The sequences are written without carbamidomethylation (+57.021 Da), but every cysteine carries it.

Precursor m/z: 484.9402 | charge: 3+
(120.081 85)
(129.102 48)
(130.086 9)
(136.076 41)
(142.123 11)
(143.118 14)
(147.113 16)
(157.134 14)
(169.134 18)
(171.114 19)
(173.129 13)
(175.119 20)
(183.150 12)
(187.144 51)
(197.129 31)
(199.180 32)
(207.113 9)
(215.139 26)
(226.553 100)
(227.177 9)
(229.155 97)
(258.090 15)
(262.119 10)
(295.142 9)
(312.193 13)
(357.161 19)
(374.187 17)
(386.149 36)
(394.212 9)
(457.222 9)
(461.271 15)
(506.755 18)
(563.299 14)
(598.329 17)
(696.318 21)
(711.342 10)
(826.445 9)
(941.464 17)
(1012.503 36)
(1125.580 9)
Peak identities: {"y1 +K": 147.11, "y5": 461.27, "y6 +H": 598.33, "y8 +EV": 826.45, "y9 +D": 941.46, "y10 +A": 1012.50, "y10++": 506.76, "y11 +I": 1125.58, "y11++": 563.30, "b2 +LT": 215.14, "y1-H2O": 129.10, "y1-NH3": 130.09, "b2-H2O": 197.13, "a2": 187.14}
Candidates: {"LTIIADEVHGIGSK": 0.99}
Precursor error: +0.3 ppm | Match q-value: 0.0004 | Source protein: DNA phosphorothioation system restriction enzyme (Ferpe_0564, H9UB05) | Location: 138-151 | Species: Fervidobacterium pennivorans

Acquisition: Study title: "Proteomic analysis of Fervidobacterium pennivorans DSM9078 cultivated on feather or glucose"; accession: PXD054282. Organism: Fervidobacterium pennivorans DSM 9078. The sample: strain: DSM 9078; genome: CP003260. The enzyme used for digestion was trypsin. Acquired on Orbitrap Exploris 480.